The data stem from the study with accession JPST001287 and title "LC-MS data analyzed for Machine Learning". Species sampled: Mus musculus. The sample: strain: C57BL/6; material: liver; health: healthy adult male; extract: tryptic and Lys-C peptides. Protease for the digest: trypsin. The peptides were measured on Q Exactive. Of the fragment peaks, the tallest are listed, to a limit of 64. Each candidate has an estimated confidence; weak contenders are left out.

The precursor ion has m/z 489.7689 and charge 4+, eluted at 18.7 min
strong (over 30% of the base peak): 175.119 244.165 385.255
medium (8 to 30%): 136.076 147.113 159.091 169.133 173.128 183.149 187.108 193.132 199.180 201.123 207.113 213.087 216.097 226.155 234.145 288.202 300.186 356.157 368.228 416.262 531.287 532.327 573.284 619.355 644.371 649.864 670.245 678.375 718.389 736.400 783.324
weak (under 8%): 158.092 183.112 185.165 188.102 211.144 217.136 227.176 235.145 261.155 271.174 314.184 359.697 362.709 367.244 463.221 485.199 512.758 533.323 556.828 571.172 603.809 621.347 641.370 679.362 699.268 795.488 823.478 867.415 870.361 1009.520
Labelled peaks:
m/z 175.12: y1+
m/z 288.20: y2+
m/z 385.26: y3+
m/z 193.13: y3++
m/z 532.33: y4+
m/z 619.36: y5+
m/z 227.18: b2+
m/z 463.22: b7++
m/z 512.76: b8++
m/z 158.09: y1-NH3+
m/z 271.17: y2-NH3+
m/z 367.24: y3-H2O+
m/z 368.23: y3-NH3+
m/z 169.13: b3-H2O++
m/z 603.81: b10-H2O++
m/z 199.18: a2+
m/z 571.17: internal-PC(cys)NH
m/z 670.25: internal-PC(cys)NHV
m/z 783.32: internal-PC(cys)NHVL
Leading candidate: IIKPC(cys)NHVLSLSFPIR
Chance of being right: 80%
Runners-up: none
Precursor neutral mass: 1955.046 Da